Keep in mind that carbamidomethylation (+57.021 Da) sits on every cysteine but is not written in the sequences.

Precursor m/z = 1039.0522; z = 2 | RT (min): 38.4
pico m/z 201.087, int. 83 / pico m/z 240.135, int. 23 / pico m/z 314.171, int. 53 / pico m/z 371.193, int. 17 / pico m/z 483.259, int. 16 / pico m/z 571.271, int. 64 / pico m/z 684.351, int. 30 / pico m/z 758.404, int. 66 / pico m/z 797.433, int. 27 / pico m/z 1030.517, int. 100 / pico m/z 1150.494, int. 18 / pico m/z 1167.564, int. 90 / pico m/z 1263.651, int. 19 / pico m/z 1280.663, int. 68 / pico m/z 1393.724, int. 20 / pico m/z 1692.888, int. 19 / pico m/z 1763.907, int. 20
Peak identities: y6 = 758.404, y9 = 1030.517, y10 = 1167.564, y11 = 1280.663, y12 = 1393.724, y15 = 1692.888, y16 = 1763.907, b2 = 201.087, b3 = 314.171, b6 = 571.271, b7 = 684.351, b8 = 797.433, y11-NH3 = 1263.651, internal EIAG = 371.193, internal PEQK = 483.259
Shortlist:
1) AEIAGELILHNGTPEQKEK (almost certain)
Modified residues: none
Chemical formula: C90H149N25O31
Source protein: Acyl-CoA dehydrogenase domain-containing protein (HYPDE_23628, N0B796)
Protein positions: 258-276

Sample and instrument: Taxonomy: Hyphomicrobium sp. MC8b. Protease for the digest: trypsin. Data acquired on Q Exactive HF.